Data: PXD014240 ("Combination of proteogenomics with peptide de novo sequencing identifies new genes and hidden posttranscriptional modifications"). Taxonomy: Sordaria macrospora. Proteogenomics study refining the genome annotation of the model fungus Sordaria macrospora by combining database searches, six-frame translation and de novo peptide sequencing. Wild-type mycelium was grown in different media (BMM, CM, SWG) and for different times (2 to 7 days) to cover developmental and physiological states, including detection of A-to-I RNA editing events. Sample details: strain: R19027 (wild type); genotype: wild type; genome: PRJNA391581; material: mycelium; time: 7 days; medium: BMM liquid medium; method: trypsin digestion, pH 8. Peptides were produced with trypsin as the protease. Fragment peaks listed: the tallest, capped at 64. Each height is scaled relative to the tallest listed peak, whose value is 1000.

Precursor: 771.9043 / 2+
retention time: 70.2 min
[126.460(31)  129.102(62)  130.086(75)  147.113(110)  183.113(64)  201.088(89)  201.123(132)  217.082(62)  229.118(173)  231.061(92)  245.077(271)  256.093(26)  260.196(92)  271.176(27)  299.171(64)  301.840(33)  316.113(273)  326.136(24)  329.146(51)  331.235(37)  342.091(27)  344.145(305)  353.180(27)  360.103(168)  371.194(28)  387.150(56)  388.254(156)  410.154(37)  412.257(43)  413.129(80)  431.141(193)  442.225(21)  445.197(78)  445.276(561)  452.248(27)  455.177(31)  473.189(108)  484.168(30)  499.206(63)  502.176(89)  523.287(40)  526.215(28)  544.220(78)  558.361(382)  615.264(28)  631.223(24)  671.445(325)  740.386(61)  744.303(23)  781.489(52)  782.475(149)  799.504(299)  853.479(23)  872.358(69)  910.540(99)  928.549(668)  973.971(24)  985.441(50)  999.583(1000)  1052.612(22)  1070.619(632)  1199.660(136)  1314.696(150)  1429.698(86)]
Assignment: LDDEAAEQLLGGAIK
Confidence: almost certain
Monoisotopic mass: 1541.7937 Da | Mass error: +0.2 ppm | Intensity explained: 90% | Cleavages seen: 14 of 14 | Protein match: 3'(2'),5'-bisphosphate nucleotidase (SMACR_00652, A0A8S8ZY43) | Position in protein: 173-187 | Organism: Sordaria macrospora | Residues the ladder does not order: none
Peak labels:
- 147.113: y1
- 260.196: y2
- 331.235: y3
- 388.254: y4
- 445.276: y5
- 558.361: y6
- 671.445: y7
- 799.504: y8
- 928.549: y9
- 999.583: y10
- 1070.619: y11
- 1199.660: y12
- 1314.696: y13
- 1429.698: y14
- 229.118: b2
- 344.145: b3
- 473.189: b4
- 544.220: b5
- 615.264: b6
- 744.303: b7
- 872.358: b8
- 985.441: b9
- 129.102: y1-18
- 130.086: y1-17
- 782.475: y8-17
- 910.540: y9-18
- 1052.612: y11-18
- 326.136: b3-18
- 455.177: b4-18
- 526.215: b5-18
- 201.123: a2
- 201.088: int EA
- 217.082: int DE-28
- 231.061: int DD
- 245.077: int DE
- 299.171: int LGGA
- 316.113: int DEA
- 329.146: int AEQ
- 342.091: int DDE-18
- 353.180: int EQL-18
- 360.103: int DDE
- 371.194: int EQL
- 387.150: int DEAA
- 412.257: int QLLG
- 431.141: int DDEA